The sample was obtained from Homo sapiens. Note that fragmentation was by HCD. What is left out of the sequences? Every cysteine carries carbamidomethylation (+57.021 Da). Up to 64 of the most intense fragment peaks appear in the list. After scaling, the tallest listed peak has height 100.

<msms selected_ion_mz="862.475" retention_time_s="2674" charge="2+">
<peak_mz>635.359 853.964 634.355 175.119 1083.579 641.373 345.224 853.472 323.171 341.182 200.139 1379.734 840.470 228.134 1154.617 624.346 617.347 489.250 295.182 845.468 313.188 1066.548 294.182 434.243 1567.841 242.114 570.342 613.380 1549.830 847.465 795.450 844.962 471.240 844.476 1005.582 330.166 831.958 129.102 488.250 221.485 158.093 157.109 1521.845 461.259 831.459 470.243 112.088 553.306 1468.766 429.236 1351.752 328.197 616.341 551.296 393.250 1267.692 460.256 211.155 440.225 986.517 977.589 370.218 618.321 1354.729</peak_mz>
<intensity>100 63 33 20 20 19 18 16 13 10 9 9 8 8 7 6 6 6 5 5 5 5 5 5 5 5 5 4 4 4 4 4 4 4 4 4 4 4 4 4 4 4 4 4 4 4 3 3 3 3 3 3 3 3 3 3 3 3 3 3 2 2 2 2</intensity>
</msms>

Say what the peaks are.
175.119 y1 +R
345.224 y3 +GL
986.517 y10
1083.579 y11 +P
1154.617 y12 +A
1267.692 y13 +L
634.355 y13^2
1354.729 y14 +S
1468.766 y15 +N
1567.841 y16 +V
370.218 b3 +RVN
570.342 b5 +SL
641.373 b6 +A
795.450 b8 +PG
1005.582 b10 +PI
1379.734 b14
1549.830 b16 +GL
157.109 y1-18
158.093 y1-17
328.197 y3-17
1066.548 y11-17
440.225 b4-17
553.306 b5-17
624.346 b6-17
613.380 a6
977.589 a10
1521.845 a16
853.472 prec-18^2
853.964 prec-17^2
323.171 internal-APGP
112.088 immonium R-17

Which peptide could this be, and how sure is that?
RVNSLAPGPISGTEGLR, 99%

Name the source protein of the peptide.
Peroxisomal 2,4-dienoyl-CoA reductase [(3E)-enoyl-CoA-producing] (DECR2, Q9NUI1), residues 202 to 218.

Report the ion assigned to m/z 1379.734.
m/z 1379.734 represents b14, namely the first 14 residues (RVNSLAPGPISGTE), charge 1+.

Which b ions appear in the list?
b3, b5, b6, b8, b10, b14 and b16.

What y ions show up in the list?
y1, y3, y10, y11, y12, y13, y14, y15 and y16.